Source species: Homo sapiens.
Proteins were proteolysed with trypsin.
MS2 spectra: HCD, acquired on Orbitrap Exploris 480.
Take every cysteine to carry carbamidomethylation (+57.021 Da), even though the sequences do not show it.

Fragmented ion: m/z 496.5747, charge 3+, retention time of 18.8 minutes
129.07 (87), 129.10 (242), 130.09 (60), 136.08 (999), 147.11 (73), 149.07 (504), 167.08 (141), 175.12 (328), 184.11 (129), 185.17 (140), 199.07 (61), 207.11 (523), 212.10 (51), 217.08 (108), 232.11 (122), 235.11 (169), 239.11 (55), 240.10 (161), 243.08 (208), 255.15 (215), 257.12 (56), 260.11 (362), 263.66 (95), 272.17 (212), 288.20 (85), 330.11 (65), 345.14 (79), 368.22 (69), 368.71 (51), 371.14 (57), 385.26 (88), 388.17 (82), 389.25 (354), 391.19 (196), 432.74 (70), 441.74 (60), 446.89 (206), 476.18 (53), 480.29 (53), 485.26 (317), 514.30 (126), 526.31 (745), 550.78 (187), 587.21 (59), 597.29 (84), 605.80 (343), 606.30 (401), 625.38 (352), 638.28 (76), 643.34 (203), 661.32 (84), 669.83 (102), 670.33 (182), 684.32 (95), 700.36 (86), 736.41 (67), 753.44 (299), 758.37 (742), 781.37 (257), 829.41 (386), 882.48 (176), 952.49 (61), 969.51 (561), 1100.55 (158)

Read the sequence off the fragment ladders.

With a charge of 3+, the precursor at m/z 496.5747 amounts to 1486.702 Da as a neutral molecule.

The y-ion series, read from the C-terminus, with a start of 19.018 (water plus a proton):
y1 175.12: +156.10 = R
y2 288.20: +113.08 = L/I
y3 389.25: +101.05 = T
y4 526.31: +137.06 = H
y5 625.38: +99.07 = V
y6 753.44: +128.06 = Q
y7 882.48: +129.04 = E
y8 969.51: +87.03 = S
y9 1100.55: +131.04 = M
Beyond the last y ion, up to the whole peptide (MH+): 387.16 = a gap that this step does not resolve

b fragments, read from the N-terminus, starting with one proton (1.007):
b2 260.11: +259.10 = tentatively C(+57.02) + V, or M + Q, order unknown
b3 388.17: +128.06 = Q

These singly charged ions give only part of the sequence: [259.10 Da]QMSEQVHTLR. I and L are not distinguished.

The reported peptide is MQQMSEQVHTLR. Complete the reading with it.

259.10 Da is MQ, whose residues add up to 259.099.
Whole peptide: calculated 1486.702 Da, measured 1486.702.

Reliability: almost certain
Annotation: y4 at 526.31, y8 at 969.51, y10-NH3(2+) at 606.30, b2 at 260.11, y3 at 389.25, y5 at 625.38, y10-H2O(2+) at 605.80, y1 at 175.12, y8(2+) at 485.26, y6 at 753.44, y4-NH3(2+) at 255.15, b2-NH3 at 243.08, y9(2+) at 550.78, y11-NH3(2+) at 670.33, y7 at 882.48, y9 at 1100.55, a2 at 232.11, int(SE) at 217.08, y11-H2O(2+) at 669.83, y4(2+) at 263.66, y2 at 288.20, b3 at 388.17, int(SEQ) at 345.14, y7-H2O(2+) at 432.74, y6-H2O(2+) at 368.22, y6-NH3 at 736.41, y8-NH3 at 952.49, int(SE-H2O) at 199.07, y7(2+) at 441.74, b3-NH3 at 371.14, int(QQ) at 257.12, int(HT) at 239.11, int(QMSE) at 476.18, y6-NH3(2+) at 368.71
Another precursor seems to contribute: YADEEIPR (2+, m/z 496.74): b2 at 235.11, y2 at 272.17, y3 at 385.26, y4 at 514.30, y5 at 643.34, y6 at 758.37, y7 at 829.41